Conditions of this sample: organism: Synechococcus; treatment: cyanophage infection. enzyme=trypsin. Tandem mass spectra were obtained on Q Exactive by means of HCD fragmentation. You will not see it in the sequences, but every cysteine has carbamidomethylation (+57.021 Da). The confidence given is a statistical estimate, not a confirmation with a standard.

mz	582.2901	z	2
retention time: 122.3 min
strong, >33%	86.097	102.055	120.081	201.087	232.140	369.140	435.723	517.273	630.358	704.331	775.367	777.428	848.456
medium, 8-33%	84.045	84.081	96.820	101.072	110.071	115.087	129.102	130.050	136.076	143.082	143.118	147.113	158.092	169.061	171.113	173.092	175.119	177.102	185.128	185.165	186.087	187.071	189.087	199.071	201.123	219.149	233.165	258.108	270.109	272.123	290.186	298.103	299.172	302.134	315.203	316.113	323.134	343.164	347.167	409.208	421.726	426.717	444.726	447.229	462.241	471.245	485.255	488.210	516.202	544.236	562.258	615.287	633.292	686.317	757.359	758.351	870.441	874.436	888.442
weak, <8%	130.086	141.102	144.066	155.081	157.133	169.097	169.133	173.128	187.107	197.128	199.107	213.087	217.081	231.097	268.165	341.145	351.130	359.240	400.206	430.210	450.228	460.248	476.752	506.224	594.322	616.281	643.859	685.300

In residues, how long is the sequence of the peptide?
Peptide length = 11 residues.

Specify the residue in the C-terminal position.
Arginine (R).

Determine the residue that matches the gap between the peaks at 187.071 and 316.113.
With a residue mass of 129.043, glutamate (E) matches the gap of 129.042.

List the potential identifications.
EGEAFIGLDGR, 99%

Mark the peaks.
84.045 → E-H2O immonium
86.097 → L/I immonium
102.055 → a1
120.081 → F immonium
143.118 → int IG-CO
158.092 → y1-NH3
169.061 → b2-H2O
171.113 → int IG
173.092 → int EA-CO
175.119 → y1
187.071 → b2
201.087 → int EA
232.140 → y2
258.108 → int GEA
298.103 → b3-H2O
316.113 → b3
347.167 → y3
369.140 → b4-H2O
460.248 → y4
516.202 → b5-H2O
517.273 → y5
630.358 → y6
686.317 → b7-H2O
704.331 → b7
777.428 → y7
848.456 → y8

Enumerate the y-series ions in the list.
y1, y2, y3, y4, y5, y6, y7 and y8.